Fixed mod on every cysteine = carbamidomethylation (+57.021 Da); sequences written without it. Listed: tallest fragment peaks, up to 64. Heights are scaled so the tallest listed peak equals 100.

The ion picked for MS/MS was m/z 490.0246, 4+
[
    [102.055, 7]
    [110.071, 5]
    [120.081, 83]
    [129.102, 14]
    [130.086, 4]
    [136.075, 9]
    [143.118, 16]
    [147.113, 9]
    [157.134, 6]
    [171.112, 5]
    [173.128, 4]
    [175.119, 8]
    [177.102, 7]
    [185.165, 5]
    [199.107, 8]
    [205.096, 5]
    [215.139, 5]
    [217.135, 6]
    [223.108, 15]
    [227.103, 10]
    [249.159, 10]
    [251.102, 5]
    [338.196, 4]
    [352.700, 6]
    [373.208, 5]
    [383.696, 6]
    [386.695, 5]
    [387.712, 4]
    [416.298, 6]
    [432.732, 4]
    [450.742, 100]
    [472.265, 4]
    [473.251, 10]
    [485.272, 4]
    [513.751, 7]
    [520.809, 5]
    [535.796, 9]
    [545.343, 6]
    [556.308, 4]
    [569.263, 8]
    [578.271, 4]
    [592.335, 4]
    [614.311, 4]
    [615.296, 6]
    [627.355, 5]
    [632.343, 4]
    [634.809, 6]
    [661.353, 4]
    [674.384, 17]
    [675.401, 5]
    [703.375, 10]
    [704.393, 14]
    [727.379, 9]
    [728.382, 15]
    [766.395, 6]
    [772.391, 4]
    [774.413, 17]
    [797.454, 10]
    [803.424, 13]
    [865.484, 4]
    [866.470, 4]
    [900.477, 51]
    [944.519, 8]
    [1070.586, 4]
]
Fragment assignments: 147.11 y_1, 416.30 y_3, 545.34 y_4, 674.38 y_5, 803.42 y_6, 900.48 y_7, 450.74 y_7^2, 1070.59 y_9, 535.80 y_9^2, 592.34 y_10^2, 205.10 b_2, 632.34 b_6, 703.38 b_7, 774.41 b_8, 387.71 b_8^2, 944.52 b_10, 129.10 y_1-18, 130.09 y_1-17, 177.10 a_2, 143.12 internal-IG-28, 171.11 internal-IG, 199.11 internal-PE-28, 227.10 internal-PE, 102.06 Imm-E, 120.08 Imm-F
Matches:
* FGGKLEAAIGIPEEELRK, 99%
Mods: none; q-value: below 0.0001; Order not shown by the fragments: F1-G2, G3-E6, L16-R17

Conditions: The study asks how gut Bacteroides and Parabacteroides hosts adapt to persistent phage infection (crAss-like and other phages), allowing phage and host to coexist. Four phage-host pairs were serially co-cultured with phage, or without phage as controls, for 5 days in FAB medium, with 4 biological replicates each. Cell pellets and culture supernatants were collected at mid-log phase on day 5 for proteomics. Digestion enzyme: trypsin. Acquisition details: instrument Orbitrap Exploris 480, fragmentation HCD.